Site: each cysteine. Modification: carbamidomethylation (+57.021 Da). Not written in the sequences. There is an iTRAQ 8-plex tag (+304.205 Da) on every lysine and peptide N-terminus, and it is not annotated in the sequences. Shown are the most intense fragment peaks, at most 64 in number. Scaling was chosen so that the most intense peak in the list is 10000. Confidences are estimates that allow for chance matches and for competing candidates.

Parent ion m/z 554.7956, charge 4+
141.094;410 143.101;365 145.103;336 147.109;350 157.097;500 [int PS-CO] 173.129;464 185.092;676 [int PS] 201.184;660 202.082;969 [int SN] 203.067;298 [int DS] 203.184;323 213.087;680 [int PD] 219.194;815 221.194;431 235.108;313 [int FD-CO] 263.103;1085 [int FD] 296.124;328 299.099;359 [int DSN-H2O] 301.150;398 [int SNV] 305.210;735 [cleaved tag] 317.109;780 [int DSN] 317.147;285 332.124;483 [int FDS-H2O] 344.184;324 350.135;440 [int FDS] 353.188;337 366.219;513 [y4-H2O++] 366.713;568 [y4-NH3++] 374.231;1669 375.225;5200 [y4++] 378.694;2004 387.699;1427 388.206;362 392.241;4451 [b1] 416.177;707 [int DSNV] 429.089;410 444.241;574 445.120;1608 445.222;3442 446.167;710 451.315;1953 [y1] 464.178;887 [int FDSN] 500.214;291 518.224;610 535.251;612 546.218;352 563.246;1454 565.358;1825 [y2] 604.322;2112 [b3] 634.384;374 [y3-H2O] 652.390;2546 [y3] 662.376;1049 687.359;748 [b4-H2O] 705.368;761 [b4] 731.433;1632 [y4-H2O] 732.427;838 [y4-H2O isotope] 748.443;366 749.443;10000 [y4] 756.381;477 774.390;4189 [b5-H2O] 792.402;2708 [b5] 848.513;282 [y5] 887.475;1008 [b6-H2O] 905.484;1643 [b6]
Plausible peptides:
1. SPDTSIFDSNVPSNK (confidence 0.99)
Modifications: only the fixed ones | Theoretical neutral mass: 2215.1582 Da | Precursor mass error: -2.2 ppm | Explained intensity: 70% | Bonds covered: 10 of 14 | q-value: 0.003 | Measured neutral mass: 2215.153 Da

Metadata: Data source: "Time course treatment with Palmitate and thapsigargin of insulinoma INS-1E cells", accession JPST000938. The origin of the sample is Rattus rattus. The sample: material: INS-1E insulinoma cells; strain: INS-1E. Enzymatic digestion was performed using trypsin. Acquired on LTQ Orbitrap Velos with HCD.